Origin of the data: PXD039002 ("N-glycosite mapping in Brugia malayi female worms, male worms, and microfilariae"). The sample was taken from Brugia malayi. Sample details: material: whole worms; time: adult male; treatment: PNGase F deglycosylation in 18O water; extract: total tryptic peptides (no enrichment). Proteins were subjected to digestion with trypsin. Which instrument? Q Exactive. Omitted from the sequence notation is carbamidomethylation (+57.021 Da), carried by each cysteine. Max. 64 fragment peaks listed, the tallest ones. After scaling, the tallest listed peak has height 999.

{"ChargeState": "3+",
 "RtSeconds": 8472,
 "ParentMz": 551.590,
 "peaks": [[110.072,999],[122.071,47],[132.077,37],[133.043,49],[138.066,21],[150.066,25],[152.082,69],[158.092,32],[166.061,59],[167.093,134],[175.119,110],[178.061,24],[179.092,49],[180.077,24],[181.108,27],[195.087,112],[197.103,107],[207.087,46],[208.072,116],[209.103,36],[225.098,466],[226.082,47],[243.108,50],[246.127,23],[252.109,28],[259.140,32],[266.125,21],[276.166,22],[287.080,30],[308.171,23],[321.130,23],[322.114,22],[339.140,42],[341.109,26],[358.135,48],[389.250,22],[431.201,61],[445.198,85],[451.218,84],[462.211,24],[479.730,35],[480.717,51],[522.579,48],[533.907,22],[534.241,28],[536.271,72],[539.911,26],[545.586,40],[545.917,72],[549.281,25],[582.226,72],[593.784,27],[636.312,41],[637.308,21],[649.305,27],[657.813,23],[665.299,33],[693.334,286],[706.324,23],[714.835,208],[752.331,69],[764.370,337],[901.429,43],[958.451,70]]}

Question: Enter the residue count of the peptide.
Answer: Residue count: 15.

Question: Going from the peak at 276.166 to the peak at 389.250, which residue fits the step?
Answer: The spacing comes out at 113.084. That corresponds to leucine or isoleucine (L/I), residue mass 113.084.

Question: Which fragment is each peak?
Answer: 175.119 is y1, 276.166 is y2, 389.250 is y3, 549.281 is y4, 636.312 is y5, 693.334 is y6, 764.370 is y7, 901.429 is y8, 451.218 is y8 2+, 958.451 is y9, 479.730 is y9 2+, 536.271 is y10 2+, 593.784 is y11 2+, 657.813 is y12 2+, 714.835 is y13 2+, 522.579 is y14 3+, 225.098 is b2, 339.140 is b3, 582.226 is b5, 752.331 is b7, 445.198 is b8 2+, 480.717 is b9 2+, 158.092 is y1-NH3, 259.140 is y2-NH3, 649.305 is y12-NH3 2+, 706.324 is y13-NH3 2+, 207.087 is b2-H2O, 321.130 is b3-H2O, 322.114 is b3-NH3, 197.103 is a2, 545.586 is p-H2O 3+, 545.917 is p-NH3 3+, 167.093 is internal GH-CO, 181.108 is internal HA-CO, 195.087 is internal GH, 209.103 is internal HA, 243.108 is internal NQ, 252.109 is internal HN, 266.125 is internal GHA, 308.171 is internal LGH, 358.135 is internal NQD, 110.072 is H immonium, 133.043 is C(cam) immonium

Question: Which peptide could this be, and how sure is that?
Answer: SHNQDLGHAGSCLTR
Probability correct: 99%